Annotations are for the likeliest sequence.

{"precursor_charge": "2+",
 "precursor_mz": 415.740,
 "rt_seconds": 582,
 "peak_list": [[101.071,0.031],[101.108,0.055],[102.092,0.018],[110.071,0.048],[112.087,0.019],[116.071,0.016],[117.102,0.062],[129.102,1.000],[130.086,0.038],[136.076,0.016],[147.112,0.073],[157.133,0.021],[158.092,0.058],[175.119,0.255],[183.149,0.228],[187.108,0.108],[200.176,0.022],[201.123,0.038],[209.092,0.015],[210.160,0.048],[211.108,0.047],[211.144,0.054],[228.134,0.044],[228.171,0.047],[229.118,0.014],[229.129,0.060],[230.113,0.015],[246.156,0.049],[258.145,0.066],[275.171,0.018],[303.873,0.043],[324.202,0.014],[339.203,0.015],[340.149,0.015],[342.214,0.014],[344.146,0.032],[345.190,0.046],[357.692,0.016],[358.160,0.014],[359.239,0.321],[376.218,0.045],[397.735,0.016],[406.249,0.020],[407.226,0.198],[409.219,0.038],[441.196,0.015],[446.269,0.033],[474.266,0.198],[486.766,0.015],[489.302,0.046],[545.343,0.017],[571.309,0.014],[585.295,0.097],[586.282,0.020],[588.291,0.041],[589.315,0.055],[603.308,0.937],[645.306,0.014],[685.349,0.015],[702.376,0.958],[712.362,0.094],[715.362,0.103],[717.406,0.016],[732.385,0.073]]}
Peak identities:
y1 +R: 175.119
y2 +A: 246.156
y3 +L: 359.239
y4 +D: 474.266
y5 +E: 603.308
y6 +V: 702.376
b2 +KV: 228.171
y1-NH3: 158.092
y2-NH3: 229.129
y3-NH3: 342.214
y5-H2O: 585.295
y5-NH3: 586.282
y6-NH3: 685.349
b2-H2O: 210.160
b2-NH3: 211.144
b3-H2O: 339.203
a1: 101.108
a2: 200.176
prec-NH3++: 407.226
int(VE-CO): 201.123
int(VE-H2O): 211.108
int(VE): 229.118
int(EDL-H2O): 340.149
int(VED): 344.146
int(EDL): 358.160
immonium R-NH3: 112.087
Best match: KVEDLAR
Match probability: 99%
Also possible: n/a
Modifications: none
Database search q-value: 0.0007

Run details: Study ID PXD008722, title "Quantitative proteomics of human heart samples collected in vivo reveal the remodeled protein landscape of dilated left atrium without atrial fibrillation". Organism of origin: Homo sapiens. The sample: material: right atrium biopsy; clinical group: mitral valve regurgitation; fraction: 1. Digestion: trypsin. The spectra come from Q Exactive, and fragmentation was by HCD.